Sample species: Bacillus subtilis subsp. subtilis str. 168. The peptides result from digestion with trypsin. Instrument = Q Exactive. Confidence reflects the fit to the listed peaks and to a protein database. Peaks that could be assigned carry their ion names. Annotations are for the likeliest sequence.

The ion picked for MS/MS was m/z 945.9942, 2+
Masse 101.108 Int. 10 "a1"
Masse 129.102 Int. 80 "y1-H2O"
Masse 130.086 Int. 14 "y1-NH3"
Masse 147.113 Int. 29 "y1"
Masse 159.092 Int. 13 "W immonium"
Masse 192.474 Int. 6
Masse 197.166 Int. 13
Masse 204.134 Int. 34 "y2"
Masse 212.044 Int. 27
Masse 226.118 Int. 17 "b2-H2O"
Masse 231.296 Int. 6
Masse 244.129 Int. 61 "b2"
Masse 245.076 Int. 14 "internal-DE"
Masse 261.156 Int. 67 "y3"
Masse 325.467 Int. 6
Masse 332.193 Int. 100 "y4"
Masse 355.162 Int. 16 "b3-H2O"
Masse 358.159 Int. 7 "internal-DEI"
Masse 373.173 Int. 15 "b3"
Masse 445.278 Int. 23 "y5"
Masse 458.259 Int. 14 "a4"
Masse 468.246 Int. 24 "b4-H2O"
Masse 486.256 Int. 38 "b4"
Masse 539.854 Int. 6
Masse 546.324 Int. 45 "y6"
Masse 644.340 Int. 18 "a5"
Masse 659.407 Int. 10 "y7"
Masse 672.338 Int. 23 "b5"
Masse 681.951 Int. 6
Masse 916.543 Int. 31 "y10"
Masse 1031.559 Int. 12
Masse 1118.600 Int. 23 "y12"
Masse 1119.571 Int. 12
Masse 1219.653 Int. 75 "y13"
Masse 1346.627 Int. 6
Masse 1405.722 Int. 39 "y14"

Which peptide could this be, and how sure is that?
KDEIWTSDSGLITIAGGK, 99%